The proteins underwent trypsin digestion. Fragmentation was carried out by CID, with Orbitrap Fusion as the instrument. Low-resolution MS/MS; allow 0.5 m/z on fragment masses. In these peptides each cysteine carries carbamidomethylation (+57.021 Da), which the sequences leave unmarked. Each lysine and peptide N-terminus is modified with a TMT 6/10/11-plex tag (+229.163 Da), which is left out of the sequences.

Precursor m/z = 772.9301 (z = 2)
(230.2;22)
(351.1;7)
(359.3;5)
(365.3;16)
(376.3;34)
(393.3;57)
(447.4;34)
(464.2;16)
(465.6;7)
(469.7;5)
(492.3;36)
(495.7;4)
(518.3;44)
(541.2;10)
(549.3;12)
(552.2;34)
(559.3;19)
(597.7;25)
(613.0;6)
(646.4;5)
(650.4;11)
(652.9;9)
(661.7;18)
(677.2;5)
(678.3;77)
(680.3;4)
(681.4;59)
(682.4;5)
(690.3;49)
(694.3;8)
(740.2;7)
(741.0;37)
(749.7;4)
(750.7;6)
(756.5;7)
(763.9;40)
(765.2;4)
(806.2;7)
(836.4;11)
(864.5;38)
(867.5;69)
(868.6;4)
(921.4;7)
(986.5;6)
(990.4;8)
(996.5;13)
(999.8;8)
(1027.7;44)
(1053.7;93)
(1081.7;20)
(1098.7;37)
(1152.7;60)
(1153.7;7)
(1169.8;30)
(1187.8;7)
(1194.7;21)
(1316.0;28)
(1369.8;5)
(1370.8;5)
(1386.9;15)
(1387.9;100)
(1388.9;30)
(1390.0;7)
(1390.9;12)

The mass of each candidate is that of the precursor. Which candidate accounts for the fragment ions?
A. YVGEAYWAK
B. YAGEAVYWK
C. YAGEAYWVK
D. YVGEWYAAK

D; YVGEWYAAK. b and y ions matched: 13 for A, 8 for B, 9 for C and 16 for D.

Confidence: almost certain
Explained peaks:
y(1): 376.3
y(2): 447.4
y(3): 518.3
y(4): 681.4
y(5): 867.5
y(6): 996.5
y(7): 1053.7
y(8): 1152.7
b(1): 393.3
b(2): 492.3
b(3): 549.3
b(4): 678.3
b(5): 864.5
b(6): 1027.7
b(7): 1098.7
b(8): 1169.8
y(1)-NH3: 359.3
a(1): 365.3
a(2): 464.2
a(4): 650.4
a(5): 836.4
precursor-H2O^2+: 763.9
y(4) M+1: 682.4
y(5) M+1: 868.6
y(8) M+1: 1153.7